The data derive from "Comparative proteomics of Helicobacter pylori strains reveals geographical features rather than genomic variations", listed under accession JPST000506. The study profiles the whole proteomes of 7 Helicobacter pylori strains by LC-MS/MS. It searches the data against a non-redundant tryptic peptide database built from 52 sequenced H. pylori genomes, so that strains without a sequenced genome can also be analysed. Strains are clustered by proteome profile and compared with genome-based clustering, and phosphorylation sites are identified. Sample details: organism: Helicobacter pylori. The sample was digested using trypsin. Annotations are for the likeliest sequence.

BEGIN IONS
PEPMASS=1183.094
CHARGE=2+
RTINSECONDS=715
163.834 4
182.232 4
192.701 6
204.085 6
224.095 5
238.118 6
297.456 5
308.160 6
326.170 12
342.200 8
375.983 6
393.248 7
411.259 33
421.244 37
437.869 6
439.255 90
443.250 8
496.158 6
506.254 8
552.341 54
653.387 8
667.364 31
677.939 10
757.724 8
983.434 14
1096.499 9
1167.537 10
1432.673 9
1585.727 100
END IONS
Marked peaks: 506.254 [y4]; 983.434 [y8]; 1096.499 [y9]; 1167.537 [y10]; 1585.727 [y14]; 326.170 [b3]; 439.255 [b4]; 552.341 [b5]; 667.364 [b6]; 308.160 [b3-H2O]; 421.244 [b4-H2O]; 411.259 [a4]; 342.200 [internal IID]; 443.250 [internal TIID]
Best match: [Gln->pyro-Glu]-QITIIDLPGTYALNDFTTEEK - 90%
Mods: cyclisation to pyroglutamate on the N-terminus; Molecular formula: C107H165N23O37; Bond coverage: 9 of 20; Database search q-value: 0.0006; Species: Helicobacter pylori; Neutral mass: 2364.173 Da